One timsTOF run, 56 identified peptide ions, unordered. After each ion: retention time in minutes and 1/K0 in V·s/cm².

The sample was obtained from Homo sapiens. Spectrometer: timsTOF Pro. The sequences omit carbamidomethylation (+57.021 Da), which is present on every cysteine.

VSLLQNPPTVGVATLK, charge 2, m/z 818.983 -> 1/K0 1.090, RT 70.2 min
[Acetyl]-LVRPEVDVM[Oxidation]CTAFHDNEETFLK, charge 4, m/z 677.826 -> 1/K0 0.963, RT 54.6 min
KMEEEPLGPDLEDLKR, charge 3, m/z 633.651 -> 1/K0 0.905, RT 49.2 min
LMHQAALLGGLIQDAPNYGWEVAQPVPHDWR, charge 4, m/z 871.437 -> 1/K0 1.042, RT 89.7 min
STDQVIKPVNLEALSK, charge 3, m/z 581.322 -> 1/K0 0.800, RT 56.7 min
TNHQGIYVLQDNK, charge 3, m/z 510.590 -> 1/K0 0.770, RT 33.3 min
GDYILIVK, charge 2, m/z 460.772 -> 1/K0 0.832, RT 54.6 min
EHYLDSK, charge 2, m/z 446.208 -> 1/K0 0.800, RT 6.1 min
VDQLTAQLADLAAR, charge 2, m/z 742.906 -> 1/K0 1.037, RT 71.4 min
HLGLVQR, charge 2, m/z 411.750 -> 1/K0 0.785, RT 20.3 min
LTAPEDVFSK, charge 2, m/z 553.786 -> 1/K0 0.874, RT 49.9 min
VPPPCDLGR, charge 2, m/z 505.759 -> 1/K0 0.845, RT 30.1 min
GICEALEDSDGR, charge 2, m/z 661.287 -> 1/K0 0.928, RT 40.7 min
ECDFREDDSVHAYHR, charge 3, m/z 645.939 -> 1/K0 0.897, RT 26.5 min
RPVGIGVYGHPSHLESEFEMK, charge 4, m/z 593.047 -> 1/K0 0.937, RT 49.4 min
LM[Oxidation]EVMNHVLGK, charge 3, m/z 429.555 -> 1/K0 0.772, RT 40.7 min
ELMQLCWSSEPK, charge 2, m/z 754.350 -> 1/K0 1.030, RT 63.6 min
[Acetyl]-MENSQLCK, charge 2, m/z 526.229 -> 1/K0 0.856, RT 35.9 min
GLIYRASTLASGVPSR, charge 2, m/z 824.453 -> 1/K0 1.087, RT 62.9 min
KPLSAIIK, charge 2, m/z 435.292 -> 1/K0 0.788, RT 28.3 min
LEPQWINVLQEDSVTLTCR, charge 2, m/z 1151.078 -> 1/K0 1.264, RT 93.2 min
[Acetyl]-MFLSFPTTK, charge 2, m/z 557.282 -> 1/K0 0.863, RT 92.0 min
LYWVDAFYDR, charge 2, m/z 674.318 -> 1/K0 0.997, RT 79.9 min
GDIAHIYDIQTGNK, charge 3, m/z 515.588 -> 1/K0 0.787, RT 45.8 min
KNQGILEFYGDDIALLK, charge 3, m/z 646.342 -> 1/K0 0.871, RT 82.5 min
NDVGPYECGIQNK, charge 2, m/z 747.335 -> 1/K0 0.990, RT 34.4 min
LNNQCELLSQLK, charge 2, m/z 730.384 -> 1/K0 0.994, RT 55.1 min
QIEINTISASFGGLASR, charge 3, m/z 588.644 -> 1/K0 0.920, RT 76.4 min
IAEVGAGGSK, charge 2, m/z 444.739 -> 1/K0 0.784, RT 15.7 min
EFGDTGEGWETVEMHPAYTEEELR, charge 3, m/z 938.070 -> 1/K0 1.011, RT 70.1 min
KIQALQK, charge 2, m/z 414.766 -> 1/K0 0.768, RT 2.5 min
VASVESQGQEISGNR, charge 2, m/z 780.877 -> 1/K0 0.996, RT 29.2 min
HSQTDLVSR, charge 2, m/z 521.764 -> 1/K0 0.862, RT 16.3 min
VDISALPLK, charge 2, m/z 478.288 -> 1/K0 0.822, RT 59.4 min
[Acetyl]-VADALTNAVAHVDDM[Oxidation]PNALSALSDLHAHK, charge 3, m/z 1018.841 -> 1/K0 1.170, RT 84.2 min
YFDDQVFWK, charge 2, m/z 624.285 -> 1/K0 0.925, RT 68.2 min
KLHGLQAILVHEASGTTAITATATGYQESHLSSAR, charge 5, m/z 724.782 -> 1/K0 0.996, RT 62.2 min
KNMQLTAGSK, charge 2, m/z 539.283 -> 1/K0 0.851, RT 7.7 min
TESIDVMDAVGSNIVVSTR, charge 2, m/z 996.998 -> 1/K0 1.184, RT 77.3 min
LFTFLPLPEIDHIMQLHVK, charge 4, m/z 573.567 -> 1/K0 0.868, RT 102.3 min
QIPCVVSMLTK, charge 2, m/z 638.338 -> 1/K0 0.955, RT 69.9 min
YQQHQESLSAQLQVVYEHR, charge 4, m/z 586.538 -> 1/K0 0.905, RT 49.5 min
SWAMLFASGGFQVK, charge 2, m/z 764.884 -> 1/K0 1.027, RT 87.7 min
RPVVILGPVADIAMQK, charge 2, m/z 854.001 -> 1/K0 1.112, RT 69.3 min
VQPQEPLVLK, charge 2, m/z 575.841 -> 1/K0 0.916, RT 45.3 min
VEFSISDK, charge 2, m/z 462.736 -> 1/K0 0.802, RT 40.6 min
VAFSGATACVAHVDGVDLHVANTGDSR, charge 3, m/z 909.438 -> 1/K0 1.117, RT 59.0 min
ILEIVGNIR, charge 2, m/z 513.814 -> 1/K0 0.843, RT 59.4 min
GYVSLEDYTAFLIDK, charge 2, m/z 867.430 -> 1/K0 1.107, RT 93.3 min
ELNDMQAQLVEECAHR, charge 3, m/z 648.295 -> 1/K0 0.906, RT 48.0 min
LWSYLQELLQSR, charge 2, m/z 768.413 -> 1/K0 1.022, RT 94.9 min
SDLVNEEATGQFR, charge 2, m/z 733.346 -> 1/K0 0.990, RT 44.9 min
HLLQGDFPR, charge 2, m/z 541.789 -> 1/K0 0.891, RT 38.1 min
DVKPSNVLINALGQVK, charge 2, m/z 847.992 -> 1/K0 1.120, RT 71.9 min
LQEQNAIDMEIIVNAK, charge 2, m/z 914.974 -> 1/K0 1.152, RT 70.1 min
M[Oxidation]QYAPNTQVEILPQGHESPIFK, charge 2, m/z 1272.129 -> 1/K0 1.316, RT 64.4 min